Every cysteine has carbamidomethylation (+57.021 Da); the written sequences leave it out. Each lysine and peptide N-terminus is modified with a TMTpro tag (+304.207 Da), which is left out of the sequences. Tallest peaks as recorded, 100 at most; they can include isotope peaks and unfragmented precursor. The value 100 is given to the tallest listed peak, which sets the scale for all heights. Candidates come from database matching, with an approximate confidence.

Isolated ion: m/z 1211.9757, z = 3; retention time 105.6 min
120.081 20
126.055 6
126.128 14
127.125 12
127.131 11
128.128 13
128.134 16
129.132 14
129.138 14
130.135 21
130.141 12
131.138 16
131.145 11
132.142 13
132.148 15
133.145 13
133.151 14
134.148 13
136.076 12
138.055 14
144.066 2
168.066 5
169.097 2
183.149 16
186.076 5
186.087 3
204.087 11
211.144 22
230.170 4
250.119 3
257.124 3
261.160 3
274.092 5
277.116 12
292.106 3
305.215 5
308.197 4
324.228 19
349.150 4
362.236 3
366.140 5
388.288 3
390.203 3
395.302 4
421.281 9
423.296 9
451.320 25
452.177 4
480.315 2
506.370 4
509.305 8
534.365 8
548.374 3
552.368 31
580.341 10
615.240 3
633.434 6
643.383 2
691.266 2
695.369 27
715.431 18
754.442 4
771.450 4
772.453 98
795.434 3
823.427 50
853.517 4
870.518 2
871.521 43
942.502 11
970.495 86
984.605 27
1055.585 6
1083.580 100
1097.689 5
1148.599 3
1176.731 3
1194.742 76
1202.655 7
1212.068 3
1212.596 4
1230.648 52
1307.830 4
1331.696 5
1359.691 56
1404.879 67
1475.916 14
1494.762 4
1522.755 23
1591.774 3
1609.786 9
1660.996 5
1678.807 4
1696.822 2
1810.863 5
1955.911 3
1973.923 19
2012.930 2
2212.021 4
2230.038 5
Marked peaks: y1 (451.320) | y2 (552.368) | y3 (715.431) | y4 (772.453) | y5 (871.521) | y6 (984.605) | y7 (1097.689) | y8 (1194.742) | y9 (1307.830) | y10 (1404.879) | y11 (1475.916) | y13 (1660.996) | b1 (362.236) | b2 (509.305) | b3 (580.341) | b4 (695.369) | b5 (823.427) | b6 (970.495) | b7 (1083.580) | b8 (1230.648) | b9 (1359.691) | b10 (1522.755) | b11 (1609.786) | b12 (1696.822) | b13 (1810.863) | b14 (1973.923) | b17 (2230.038) | y4-H2O (754.442) | y5-H2O (853.517) | y8-H2O (1176.731) | b11-H2O (1591.774) | b12-H2O (1678.807) | b14-H2O (1955.911) | b15-H2O (2012.930) | b17-H2O (2212.021) | a5 (795.434) | a6 (942.502) | a7 (1055.585) | a8 (1202.655) | a9 (1331.696) | a10 (1494.762) | int(AP) (169.097) | int(PL-CO) (183.149) | int(GQ) (186.087) | int(PL) (211.144) | int(GQA) (257.124) | int(FL) (261.160) | int(FE) (277.116) | int(PLP) (308.197) | int(LPL) (324.228) | int(YGQ) (349.150) | int(LFE) (390.203) | int(PLPL) (421.281) | int(PLLV) (423.296) | int(YSSN) (452.177) | int(PLLVG) (480.315) | int(PLPLL) (534.365) | int(PLPLLV) (633.434) | int(PLLVGY) (643.383) | imm(F) (120.081) | imm(Y) (136.076) | cleaved tag (305.215) | reporter ion (126.128) | reporter ion (127.125) | reporter ion (127.131) | reporter ion (128.128) | reporter ion (128.134) | reporter ion (129.132) | reporter ion (129.138) | reporter ion (130.135) | reporter ion (130.141) | reporter ion (131.138) | reporter ion (131.145) | reporter ion (132.142) | reporter ion (132.148) | reporter ion (133.145) | reporter ion (133.151) | reporter ion (134.148)
Suggested sequence: GFADQFLFEYSSNYGQAPLPLLVGYTK
Reliability: confident
Modifications: only the fixed ones | Monoisotopic mass: 3632.9052 Da | Mass error: +0.0 ppm | Matched intensity: 93% | Taxon: Rattus norvegicus | Observed mass: 3632.905 Da | Order not fixed by the main ion series: G15-Q16

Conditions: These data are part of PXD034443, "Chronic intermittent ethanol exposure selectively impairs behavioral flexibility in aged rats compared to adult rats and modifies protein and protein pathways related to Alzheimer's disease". Source organism: Rattus norvegicus. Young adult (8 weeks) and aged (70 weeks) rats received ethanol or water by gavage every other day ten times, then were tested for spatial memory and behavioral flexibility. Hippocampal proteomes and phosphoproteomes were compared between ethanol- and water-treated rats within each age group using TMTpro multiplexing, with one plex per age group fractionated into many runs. Conditions of this sample: material: hippocampus; time: young adult (8 weeks old at start); tmt mix: ethanol gavage and water gavage rats; fraction: 16. enzyme=trypsin. What were the spectra measured on? Q Exactive HF.